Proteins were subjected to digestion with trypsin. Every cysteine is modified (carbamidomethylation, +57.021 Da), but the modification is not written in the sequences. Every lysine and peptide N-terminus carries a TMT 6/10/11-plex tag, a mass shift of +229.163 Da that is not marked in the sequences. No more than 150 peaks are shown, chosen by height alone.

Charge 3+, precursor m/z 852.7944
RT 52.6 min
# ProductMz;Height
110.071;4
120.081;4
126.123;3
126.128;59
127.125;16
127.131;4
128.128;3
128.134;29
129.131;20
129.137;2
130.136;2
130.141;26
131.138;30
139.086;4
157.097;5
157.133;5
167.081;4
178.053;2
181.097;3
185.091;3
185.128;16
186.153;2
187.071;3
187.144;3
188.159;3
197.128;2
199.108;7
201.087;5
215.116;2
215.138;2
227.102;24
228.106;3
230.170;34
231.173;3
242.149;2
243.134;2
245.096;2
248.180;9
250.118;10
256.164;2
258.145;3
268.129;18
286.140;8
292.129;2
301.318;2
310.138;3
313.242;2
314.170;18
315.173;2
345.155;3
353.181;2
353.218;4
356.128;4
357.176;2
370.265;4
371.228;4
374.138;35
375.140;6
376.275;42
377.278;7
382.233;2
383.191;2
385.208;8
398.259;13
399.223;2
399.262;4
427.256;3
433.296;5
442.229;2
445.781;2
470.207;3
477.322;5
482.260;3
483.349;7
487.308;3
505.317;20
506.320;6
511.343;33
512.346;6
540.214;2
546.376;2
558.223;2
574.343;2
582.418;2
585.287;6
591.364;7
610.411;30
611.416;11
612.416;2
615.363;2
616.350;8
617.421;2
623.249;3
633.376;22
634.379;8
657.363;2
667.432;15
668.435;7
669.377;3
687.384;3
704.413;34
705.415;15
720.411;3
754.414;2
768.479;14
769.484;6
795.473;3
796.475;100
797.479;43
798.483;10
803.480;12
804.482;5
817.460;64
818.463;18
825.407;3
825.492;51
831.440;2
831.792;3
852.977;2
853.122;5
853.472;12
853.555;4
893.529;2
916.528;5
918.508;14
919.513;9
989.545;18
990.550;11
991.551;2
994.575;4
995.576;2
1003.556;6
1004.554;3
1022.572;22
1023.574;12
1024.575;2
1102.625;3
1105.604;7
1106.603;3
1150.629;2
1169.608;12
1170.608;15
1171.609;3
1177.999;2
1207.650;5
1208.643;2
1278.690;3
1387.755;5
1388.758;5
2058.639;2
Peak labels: y1 +K (376.275); y2 +E (505.317); y3 +Q (633.376); y4 +A (704.413); y5 +V (803.480); y6 +D (918.508); y7 +A (989.545); y8 +I (1102.625); y11 +PST (1387.755); b2 +PA (398.259); b3 +I (511.343); b4 +V (610.411); b5 +G (667.432); b6 +E (796.475); b7 +P (893.529); b8 +E (1022.572); b9 +M[Oxidation] (1169.608); y2-18 (487.308); y3-18 (615.363); y3-17 (616.350); y4-17 (687.384); b9-64 (1105.604); a2 (370.265); a3 (483.349); a4 (582.418); a6 (768.479); a8 (994.575); parent^2+ (1278.690); VG internal (157.097); AI-28 internal (157.133); PS-18 internal (167.081); PS internal (185.091); AI internal (185.128); GE internal (187.071); TI-28 internal (187.144); TI-18 internal (197.128); EP-28 internal (199.108); TI internal (215.138); EP internal (227.102); M[Oxidation]P internal (245.096); VGE-18 internal (268.129); VGE internal (286.140); PEM[Oxidation]-18 internal (356.128); ADVA internal (357.176); PEM[Oxidation] internal (374.138); VGEP internal (383.191); IVGE internal (399.223); PEM[Oxidation]PS internal (558.223); PSTIAD internal (585.287); whole tag (230.170); tag reporter (126.123); tag reporter (126.128); tag reporter (127.125); tag reporter (127.131); tag reporter (128.128); tag reporter (128.134); tag reporter (129.131); tag reporter (129.137); tag reporter (130.136); tag reporter (130.141); tag reporter (131.138); EP internal isotope (228.106); whole tag isotope (231.173); PEM[Oxidation] internal isotope (375.140); y1 isotope (377.278); b2 isotope (399.262); y2 isotope (506.320); b3 isotope (512.346); b4 isotope (611.416); b4 2nd isotope (612.416); y3 isotope (634.379); b5 isotope (668.435); y4 isotope (705.415); a6 isotope (769.484); b6 isotope (797.479); b6 2nd isotope (798.483); y5 isotope (804.482); y6 isotope (919.513); y7 isotope (990.550); y7 2nd isotope (991.551); a8 isotope (995.576); b8 isotope (1023.574); b8 2nd isotope (1024.575); b9-64 isotope (1106.603); b9 isotope (1170.608); b9 2nd isotope (1171.609); y11 isotope (1388.758)
First choice: PAIVGEPEM[Oxidation]PSTIADVAQEK [0.99]
Modified residues: oxidation on M9; Theoretical neutral mass: 2555.3559 Da; Precursor error: +2.2 ppm; Cleavages seen: 16 of 19; Observed mass: 2555.361 Da